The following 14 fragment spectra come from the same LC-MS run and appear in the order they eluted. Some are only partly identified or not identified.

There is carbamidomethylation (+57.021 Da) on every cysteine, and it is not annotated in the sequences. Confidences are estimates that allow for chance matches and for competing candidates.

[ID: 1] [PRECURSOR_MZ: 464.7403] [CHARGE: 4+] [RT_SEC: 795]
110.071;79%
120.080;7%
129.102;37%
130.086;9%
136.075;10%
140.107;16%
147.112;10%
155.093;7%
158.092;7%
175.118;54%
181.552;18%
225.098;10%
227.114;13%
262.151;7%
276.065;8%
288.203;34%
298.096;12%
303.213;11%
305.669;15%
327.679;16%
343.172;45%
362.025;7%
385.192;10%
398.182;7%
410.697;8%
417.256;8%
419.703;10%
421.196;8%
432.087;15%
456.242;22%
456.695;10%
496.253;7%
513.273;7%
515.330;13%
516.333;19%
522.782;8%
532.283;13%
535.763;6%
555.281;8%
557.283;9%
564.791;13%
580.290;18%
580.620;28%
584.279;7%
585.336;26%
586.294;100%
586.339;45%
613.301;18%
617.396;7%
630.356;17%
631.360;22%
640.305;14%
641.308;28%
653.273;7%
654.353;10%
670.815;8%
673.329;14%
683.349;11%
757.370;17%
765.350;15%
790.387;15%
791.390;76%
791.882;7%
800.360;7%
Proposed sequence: VSRPENEQLRN[+0.9840]DNKR (prob. 95%)
Modifications: deamidation on N11
Error: +1.3 ppm
Species: Homo sapiens
Neutral mass: 1854.932 Da
Assignments: y1-NH3 (158.092), y1 (175.118), y2 (303.213), b7-NH3++ (398.182), y3 (417.256), y8++ (522.782), y4 (532.283), y13+++ (557.283), y14+++ (586.294), b6 (683.349), y12++ (757.370)

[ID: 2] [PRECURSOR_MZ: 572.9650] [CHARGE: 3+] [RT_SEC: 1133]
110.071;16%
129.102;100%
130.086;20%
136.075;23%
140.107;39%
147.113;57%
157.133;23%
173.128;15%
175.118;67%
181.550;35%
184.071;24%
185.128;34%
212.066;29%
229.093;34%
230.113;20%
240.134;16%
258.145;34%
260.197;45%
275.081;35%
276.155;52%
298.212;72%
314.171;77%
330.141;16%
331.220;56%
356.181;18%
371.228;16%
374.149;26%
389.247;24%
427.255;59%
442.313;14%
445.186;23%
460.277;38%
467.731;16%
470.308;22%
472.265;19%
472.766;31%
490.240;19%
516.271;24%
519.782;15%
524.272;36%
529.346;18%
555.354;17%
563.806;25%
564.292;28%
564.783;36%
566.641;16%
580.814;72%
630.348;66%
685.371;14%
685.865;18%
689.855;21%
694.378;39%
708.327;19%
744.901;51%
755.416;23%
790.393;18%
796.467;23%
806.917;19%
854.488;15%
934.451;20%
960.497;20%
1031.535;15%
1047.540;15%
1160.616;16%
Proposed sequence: NNTQVLINCRN[+0.9840]NKK (prob. 80%); else NNTQVLINCRNN[+0.9840]KK (prob. 10%); else NNTQVLIN[+0.9840]CRNNKK (prob. 5%)
Species: Homo sapiens
Neutral mass: 1715.873 Da
Assignments for the leading candidate: y1-H2O (129.102), y1-NH3 (130.086), y1 (147.113), b2-NH3 (212.066), b2 (229.093), b3 (330.141), y3 (389.247), y7++ (467.731), y8++ (524.272), y9++ (580.814), y10++ (630.348), y11-NH3++ (685.865), y11++ (694.378), y12++ (744.901), y7 (934.451), y8 (1047.540), y9 (1160.616)

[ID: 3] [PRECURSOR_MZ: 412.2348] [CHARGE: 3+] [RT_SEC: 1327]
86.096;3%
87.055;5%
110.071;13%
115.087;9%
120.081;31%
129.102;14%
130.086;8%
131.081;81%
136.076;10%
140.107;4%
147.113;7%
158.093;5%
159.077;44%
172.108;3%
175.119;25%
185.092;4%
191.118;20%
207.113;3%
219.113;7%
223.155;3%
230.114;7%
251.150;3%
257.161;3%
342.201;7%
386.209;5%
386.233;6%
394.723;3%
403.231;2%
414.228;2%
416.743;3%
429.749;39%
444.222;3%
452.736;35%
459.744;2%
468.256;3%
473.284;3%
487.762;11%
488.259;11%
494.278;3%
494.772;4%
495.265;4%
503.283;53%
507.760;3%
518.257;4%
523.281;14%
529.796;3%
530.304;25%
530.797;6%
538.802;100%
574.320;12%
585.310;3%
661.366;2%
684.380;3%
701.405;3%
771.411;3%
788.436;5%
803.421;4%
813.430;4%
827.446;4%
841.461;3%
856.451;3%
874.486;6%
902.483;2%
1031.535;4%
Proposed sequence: HIKGPK[+56.0262]DVER (prob. 40%)
Neutral mass: 1233.683 Da
Assignments: imm(L/I) (86.096), imm(H) (110.071), y1-NH3 (158.093), y1 (175.119), a2 (223.155), b2 (251.150), y3 (403.231), y4 (518.257), b9++ (530.797), y7 (856.451)

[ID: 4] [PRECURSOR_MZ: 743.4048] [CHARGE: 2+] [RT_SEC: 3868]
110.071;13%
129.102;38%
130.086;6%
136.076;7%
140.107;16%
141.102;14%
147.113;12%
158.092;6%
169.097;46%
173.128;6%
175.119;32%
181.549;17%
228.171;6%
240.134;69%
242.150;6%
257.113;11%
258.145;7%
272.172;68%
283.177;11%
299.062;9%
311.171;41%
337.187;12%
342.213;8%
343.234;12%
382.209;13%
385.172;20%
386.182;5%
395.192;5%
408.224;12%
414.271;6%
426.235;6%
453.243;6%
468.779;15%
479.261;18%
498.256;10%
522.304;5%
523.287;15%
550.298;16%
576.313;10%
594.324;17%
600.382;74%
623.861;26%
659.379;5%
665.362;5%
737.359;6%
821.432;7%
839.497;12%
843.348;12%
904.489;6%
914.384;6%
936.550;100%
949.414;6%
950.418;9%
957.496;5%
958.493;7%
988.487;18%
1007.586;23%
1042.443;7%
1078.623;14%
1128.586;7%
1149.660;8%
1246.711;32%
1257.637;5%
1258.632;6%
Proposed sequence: VKETADFK[+56.0262]VYTK via the M+1 peak (prob. 40%)
Neutral mass: 1484.795 Da (M+1 peak)
Assignments: y1-H2O (129.102), y1-NH3 (130.086), imm(Y) (136.076), y1 (147.113), b2 (228.171), b8-H2O++ (479.261), b8-H2O (957.496), b8-NH3 (958.493), y9 (1128.586), y10 (1257.637), y10 isotope (1258.632)

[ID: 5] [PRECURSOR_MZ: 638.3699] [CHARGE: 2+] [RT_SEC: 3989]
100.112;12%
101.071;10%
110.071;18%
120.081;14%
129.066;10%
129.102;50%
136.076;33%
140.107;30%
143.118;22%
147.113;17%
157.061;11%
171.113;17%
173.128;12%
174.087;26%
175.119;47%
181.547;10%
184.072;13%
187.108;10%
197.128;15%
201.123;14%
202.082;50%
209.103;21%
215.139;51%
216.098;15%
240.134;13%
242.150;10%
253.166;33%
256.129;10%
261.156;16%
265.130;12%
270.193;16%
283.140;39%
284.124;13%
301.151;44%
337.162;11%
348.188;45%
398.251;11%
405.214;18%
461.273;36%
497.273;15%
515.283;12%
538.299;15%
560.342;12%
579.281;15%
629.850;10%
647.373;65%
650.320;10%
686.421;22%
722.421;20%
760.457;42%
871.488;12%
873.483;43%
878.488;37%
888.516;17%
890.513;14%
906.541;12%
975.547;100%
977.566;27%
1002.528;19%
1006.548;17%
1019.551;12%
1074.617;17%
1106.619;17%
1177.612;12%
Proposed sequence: LRQPFFQK[+56.0262]R (prob. 35%)
Neutral mass: 1274.725 Da
Assignments: imm(Q) (101.071), imm(F) (120.081), y1 (175.119), b2-NH3 (253.166), b2 (270.193), b3 (398.251), precursor-NH3++ (629.850), y6 (878.488), y7 (1006.548)

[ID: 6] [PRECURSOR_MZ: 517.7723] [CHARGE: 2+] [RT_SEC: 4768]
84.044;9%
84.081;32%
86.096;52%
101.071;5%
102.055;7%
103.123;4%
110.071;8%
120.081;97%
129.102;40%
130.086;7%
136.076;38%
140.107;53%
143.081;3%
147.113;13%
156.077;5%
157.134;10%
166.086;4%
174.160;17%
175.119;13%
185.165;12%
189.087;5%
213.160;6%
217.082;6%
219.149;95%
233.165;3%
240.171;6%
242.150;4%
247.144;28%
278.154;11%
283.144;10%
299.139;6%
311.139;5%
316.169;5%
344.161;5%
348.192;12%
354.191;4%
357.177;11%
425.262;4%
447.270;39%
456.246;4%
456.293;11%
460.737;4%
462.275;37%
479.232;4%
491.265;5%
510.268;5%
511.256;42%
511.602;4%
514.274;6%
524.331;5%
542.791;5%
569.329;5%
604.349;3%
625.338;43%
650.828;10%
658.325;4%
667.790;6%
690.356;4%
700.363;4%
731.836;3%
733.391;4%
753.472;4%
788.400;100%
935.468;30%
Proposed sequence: VFYYK[+56.0262]MK (prob. 90%)
Modifications: propionylation on K5
Error: -0.6 ppm
Species: Homo sapiens
Neutral mass: 1033.530 Da
Assignments: imm(K-NH3) (84.081), imm(F) (120.081), y1-H2O (129.102), y1-NH3 (130.086), imm(Y) (136.076), y1 (147.113), a2 (219.149), b2 (247.144), y2 (278.154), int. FY-CO (283.144), int. FY (311.139), int. K[+56.0262]M (316.169), int. YK[+56.0262] (348.192), y3 (462.275), int. YK[+56.0262]M (479.232), int. YYK[+56.0262] (511.256), y4 (625.338), int. FYYK[+56.0262] (658.325), y5 (788.400), y6 (935.468)

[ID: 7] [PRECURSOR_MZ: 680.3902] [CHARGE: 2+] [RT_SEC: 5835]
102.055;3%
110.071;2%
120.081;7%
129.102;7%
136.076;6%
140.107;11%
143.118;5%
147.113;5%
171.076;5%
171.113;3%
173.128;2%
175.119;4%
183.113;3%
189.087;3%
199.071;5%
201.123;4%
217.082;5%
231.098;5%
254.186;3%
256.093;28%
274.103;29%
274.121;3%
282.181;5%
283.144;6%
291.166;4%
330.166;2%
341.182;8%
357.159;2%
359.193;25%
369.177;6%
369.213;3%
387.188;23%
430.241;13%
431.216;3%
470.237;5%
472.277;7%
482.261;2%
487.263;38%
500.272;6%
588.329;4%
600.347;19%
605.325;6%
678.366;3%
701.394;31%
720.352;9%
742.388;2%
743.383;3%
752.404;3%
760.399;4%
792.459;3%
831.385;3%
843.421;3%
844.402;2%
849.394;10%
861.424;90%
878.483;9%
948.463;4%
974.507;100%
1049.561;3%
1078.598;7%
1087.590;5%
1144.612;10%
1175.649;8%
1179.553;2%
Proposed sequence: K[+56.0262]PSISITTESLK (prob. 40%)
Neutral mass: 1358.766 Da
Assignments: imm(E) (102.055), y1-H2O (129.102), y1 (147.113), a2 (254.186), b2 (282.181), b3 (369.213), y11++ (588.329), y6 (678.366), y8 (878.483), y10 (1078.598), y11 (1175.649)

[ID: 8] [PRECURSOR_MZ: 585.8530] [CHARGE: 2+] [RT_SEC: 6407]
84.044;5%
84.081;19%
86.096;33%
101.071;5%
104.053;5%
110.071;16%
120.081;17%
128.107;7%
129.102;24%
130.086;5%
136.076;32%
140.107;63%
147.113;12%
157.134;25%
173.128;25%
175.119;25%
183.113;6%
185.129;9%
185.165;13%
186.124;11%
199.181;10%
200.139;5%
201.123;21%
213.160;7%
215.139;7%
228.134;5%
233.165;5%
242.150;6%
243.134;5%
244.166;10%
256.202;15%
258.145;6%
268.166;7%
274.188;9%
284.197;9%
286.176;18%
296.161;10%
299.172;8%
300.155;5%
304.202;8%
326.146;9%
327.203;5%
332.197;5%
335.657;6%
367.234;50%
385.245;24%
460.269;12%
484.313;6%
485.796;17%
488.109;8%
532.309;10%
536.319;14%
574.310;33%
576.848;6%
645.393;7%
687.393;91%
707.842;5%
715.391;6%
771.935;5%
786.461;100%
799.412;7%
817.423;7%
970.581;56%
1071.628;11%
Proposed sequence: VTK[+56.0262]VLNWVR (prob. 90%)
Modifications: propionylation on K3
Error: -0.5 ppm
Species: Homo sapiens
Neutral mass: 1169.691 Da
Assignments: imm(L/I) (86.096), a2 (173.128), y1 (175.119), b2-H2O (183.113), int. VL-CO (185.165), int. LN-CO (200.139), b2 (201.123), int. VL (213.160), int. LN (228.134), int. K[+56.0262]V-CO (256.202), int. TK[+56.0262]-H2O (268.166), y2 (274.188), int. K[+56.0262]V (284.197), int. TK[+56.0262] (286.176), int. VLN (327.203), b3-H2O (367.234), b3 (385.245), y3 (460.269), b4 (484.313), y7++ (485.796), y8++ (536.319), y4 (574.310), precursor-H2O++ (576.848), y5 (687.393), y6 (786.461), y7 (970.581), y8 (1071.628)

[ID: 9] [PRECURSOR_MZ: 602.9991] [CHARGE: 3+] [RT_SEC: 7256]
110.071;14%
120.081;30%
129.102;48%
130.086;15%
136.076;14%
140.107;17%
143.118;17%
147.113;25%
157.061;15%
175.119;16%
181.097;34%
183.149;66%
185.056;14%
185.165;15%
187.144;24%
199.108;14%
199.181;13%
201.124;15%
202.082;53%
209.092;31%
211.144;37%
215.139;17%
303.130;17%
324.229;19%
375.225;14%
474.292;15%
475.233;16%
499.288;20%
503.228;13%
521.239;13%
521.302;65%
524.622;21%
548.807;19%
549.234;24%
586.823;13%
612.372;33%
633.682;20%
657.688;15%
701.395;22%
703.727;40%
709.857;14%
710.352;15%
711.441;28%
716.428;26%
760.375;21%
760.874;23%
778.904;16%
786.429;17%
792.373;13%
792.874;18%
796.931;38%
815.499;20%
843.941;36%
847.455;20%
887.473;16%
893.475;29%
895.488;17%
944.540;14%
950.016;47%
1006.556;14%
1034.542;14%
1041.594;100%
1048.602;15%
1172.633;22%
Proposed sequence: LTSDDVKEQIYK[+56.0262]LAK (prob. 30%)
Neutral mass: 1805.975 Da
Assignments: y1-H2O (129.102), y1-NH3 (130.086), imm(Y) (136.076), y1 (147.113), a2 (187.144), y2-NH3 (201.124), b2 (215.139), y13++ (796.931), y14++ (847.455), y8 (1048.602)

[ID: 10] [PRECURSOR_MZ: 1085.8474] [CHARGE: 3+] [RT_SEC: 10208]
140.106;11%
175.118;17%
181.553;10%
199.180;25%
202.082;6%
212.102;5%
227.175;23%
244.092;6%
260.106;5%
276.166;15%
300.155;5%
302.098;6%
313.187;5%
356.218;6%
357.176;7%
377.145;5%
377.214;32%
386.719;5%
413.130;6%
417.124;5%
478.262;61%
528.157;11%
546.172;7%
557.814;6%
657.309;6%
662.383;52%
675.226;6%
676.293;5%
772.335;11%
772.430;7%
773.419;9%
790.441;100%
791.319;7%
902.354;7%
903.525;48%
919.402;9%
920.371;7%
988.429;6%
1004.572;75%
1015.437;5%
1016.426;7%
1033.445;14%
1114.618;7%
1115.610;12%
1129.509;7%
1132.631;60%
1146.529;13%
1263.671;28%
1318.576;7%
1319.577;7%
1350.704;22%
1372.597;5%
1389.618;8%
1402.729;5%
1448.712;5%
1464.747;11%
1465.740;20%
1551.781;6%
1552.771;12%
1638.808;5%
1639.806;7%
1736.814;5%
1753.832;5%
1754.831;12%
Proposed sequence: LLEDGEDFNLGDALDSSNSMQTIQK[+56.0262]TTTR (prob. 90%)
Modifications: propionylation on K25
Error: -1.4 ppm
Species: Homo sapiens
Neutral mass: 3254.520 Da
Assignments: y1 (175.118), a2 (199.180), int. SN (202.082), b2 (227.175), int. GDA (244.092), int. MQ (260.106), y2 (276.166), int. DAL (300.155), int. EDG (302.098), int. QK[+56.0262] (313.187), b3 (356.218), int. LGDA (357.176), int. DFN (377.145), y3 (377.214), y6-H2O++ (386.719), int. DGED (417.124), y4 (478.262), y9-H2O++ (557.814), b6 (657.309), y5 (662.383), b7 (772.335), y6-H2O (772.430), y6-NH3 (773.419), y6 (790.441), y7 (903.525), b8 (919.402), y8 (1004.572), b9-H2O (1015.437), b9-NH3 (1016.426), b9 (1033.445), y9-H2O (1114.618), y9-NH3 (1115.610), b10-NH3 (1129.509), y9 (1132.631), b10 (1146.529), y10 (1263.671), b12 (1318.576), b12 isotope (1319.577), y11 (1350.704), b13-NH3 (1372.597), b13 (1389.618), y12 (1464.747), y12 isotope (1465.740), y13 (1551.781), y14 (1638.808), y14 isotope (1639.806), y15-NH3 (1736.814), y15 (1753.832)

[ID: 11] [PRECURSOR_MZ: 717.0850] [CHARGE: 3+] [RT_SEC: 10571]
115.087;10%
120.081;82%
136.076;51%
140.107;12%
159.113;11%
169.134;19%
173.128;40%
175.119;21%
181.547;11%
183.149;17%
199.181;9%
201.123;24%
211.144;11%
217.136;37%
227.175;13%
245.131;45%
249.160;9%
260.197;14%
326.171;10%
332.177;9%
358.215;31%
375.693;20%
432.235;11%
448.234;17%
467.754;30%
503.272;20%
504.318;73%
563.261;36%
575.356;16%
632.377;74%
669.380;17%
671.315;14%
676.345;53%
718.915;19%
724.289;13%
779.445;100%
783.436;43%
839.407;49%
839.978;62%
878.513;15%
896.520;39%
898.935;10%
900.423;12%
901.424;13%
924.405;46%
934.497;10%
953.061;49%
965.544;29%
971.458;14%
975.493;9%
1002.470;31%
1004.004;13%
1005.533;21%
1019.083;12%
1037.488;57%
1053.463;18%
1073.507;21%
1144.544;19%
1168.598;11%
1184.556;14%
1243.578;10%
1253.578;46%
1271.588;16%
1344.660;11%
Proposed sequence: no confident match
Neutral mass: 2148.233 Da

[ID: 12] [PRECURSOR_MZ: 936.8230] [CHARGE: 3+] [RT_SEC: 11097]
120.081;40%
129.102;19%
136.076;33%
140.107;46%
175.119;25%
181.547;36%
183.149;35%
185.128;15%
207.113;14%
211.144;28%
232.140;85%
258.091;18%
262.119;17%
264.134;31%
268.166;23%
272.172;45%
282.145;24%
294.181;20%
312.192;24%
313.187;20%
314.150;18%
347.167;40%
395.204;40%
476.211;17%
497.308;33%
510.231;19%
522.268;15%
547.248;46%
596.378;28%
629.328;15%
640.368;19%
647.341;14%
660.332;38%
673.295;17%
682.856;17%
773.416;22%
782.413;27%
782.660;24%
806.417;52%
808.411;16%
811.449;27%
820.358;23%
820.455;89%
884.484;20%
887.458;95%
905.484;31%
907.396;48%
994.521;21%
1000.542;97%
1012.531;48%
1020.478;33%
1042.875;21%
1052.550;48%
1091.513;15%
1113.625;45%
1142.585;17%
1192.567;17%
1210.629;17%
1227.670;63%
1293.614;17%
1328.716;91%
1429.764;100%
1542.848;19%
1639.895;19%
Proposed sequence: K[+56.0262]QK[+56.0262]VEGTEPTTAFNLFVGNLNFNK (prob. 30%); else [+56.0262]-KQK[+56.0262]VEGTEPTTAFNLFVGNLNFNK (prob. 10%)
Neutral mass: 2807.447 Da
Assignments for the leading candidate: imm(F) (120.081), y1-H2O (129.102), b2 (313.187), b3 (497.308), y4 (522.268), b4 (596.378), b11-H2O++ (647.341), b12-H2O++ (682.856), y7 (806.417), y8 (905.484), b8-H2O (994.521), b8 (1012.531), y9 (1052.550), b10 (1210.629)

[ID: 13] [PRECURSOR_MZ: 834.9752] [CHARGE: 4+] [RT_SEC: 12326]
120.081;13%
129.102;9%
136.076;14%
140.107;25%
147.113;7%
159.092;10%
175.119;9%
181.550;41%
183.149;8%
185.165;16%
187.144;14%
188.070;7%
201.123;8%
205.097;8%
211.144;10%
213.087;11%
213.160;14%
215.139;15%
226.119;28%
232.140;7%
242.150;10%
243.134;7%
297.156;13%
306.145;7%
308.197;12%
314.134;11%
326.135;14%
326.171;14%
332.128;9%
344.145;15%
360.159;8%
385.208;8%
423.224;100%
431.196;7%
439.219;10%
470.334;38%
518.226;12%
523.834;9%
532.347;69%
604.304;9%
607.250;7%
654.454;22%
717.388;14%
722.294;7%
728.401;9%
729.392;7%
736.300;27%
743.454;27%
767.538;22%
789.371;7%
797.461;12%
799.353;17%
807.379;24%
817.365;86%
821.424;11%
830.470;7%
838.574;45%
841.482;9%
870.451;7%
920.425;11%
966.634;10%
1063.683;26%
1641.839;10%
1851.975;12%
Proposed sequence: LVAEK[+56.0262]MIWWANKDPLPPLDPQAIK[+56.0262]PILK (prob. 35%)
Neutral mass: 3335.872 Da
Assignments: y1-H2O (129.102), y1 (147.113), imm(W) (159.092), a2 (185.165), y3++ (187.144), b2 (213.160), int. PQA (297.156), int. PLP (308.197), int. DPL (326.171), int. AEK[+56.0262] (385.208), int. DPLP (423.224), y4 (470.334), y9-NH3++ (523.834), y9++ (532.347), y5 (654.454), b6 (728.401), y13++ (743.454), y6 (767.538), b13++ (821.424), precursor-H2O++++ (830.470), y7 (838.574), b7 (841.482), y8 (966.634), y9 (1063.683), b13 (1641.839), b15 (1851.975)

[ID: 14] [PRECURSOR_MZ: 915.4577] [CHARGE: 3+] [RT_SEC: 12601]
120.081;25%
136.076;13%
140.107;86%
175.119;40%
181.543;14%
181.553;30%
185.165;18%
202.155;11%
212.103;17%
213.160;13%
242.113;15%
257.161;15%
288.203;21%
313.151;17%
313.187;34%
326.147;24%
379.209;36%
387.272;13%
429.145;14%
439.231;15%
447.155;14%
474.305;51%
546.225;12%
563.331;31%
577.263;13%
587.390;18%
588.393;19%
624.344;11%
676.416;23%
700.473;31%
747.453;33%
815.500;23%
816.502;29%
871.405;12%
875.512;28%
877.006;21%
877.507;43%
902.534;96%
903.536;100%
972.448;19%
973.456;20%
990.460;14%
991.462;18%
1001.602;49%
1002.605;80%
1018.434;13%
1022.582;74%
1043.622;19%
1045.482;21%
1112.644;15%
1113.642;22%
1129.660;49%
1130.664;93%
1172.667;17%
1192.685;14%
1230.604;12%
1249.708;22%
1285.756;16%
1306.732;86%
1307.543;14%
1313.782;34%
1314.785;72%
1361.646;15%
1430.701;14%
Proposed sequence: IVDDCGGAFTMGTIGGGIFQAIK[+56.0262]GFR (prob. 40%)
Neutral mass: 2743.351 Da
Assignments: imm(F) (120.081), y1 (175.119), a2 (185.165), b2 (213.160), int. QAI (313.187), y3 (379.209), y4 (563.331), y5 (676.416), y6 (747.453), y7 (875.512), b10-H2O (1018.434), y8 (1022.582), y10 (1192.685), y11 (1249.708), y12 (1306.732), b13-H2O (1307.543)

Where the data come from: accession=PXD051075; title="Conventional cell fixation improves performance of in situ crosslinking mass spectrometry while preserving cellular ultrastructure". The study covers Escherichia coli and Homo sapiens. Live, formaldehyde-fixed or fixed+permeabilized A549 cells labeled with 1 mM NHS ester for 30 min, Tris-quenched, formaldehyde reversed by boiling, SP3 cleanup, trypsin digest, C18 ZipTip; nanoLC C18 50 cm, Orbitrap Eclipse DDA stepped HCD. Sample details: strain: A549; material: cells; treatment: no fixation; dose: 1 mM labeling reagent; time: 30 min labeling; medium: Ham's F-12K with 10% FBS. The digest was prepared with trypsin. The instrument in this experiment was Orbitrap Eclipse; ions were fragmented by HCD.